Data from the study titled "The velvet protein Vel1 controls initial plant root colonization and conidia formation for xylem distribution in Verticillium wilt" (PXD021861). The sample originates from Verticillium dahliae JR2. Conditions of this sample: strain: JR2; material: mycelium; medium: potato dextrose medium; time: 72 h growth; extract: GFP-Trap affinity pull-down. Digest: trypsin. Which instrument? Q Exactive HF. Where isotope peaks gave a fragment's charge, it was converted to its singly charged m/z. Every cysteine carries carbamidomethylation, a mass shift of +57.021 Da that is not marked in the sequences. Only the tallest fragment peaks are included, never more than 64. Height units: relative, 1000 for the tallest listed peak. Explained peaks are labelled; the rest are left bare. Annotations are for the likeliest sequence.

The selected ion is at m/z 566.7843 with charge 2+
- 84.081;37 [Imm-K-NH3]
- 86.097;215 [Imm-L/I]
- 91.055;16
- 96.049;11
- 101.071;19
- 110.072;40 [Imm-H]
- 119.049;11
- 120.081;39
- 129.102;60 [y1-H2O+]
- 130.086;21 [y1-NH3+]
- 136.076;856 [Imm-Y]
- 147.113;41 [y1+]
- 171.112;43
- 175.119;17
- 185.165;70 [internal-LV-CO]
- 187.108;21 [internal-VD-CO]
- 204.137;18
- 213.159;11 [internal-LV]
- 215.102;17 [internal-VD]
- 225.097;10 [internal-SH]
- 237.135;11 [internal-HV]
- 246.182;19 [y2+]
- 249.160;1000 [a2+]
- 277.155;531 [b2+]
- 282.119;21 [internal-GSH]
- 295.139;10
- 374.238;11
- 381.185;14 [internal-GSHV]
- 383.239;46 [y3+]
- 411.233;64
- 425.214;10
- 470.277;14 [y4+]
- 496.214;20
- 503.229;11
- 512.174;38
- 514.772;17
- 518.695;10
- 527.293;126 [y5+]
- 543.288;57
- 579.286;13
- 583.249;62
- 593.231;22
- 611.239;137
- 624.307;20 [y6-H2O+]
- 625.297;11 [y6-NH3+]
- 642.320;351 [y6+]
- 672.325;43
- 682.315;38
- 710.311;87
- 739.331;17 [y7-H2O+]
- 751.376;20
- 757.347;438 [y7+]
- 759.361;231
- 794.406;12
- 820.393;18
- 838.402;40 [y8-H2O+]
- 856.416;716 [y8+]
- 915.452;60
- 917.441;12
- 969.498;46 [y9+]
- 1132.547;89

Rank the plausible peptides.
YLVDN(deam)GSHVK
Estimated confidence: very high

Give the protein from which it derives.
Biotin carboxylase (BJF96_g3229, A0AA44WMY0), residues 713 to 722; number of other genes with the same peptide: 1.

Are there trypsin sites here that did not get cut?
Count: 0.

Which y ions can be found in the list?
y1, y2, y3, y4, y5, y6, y7, y8 and y9.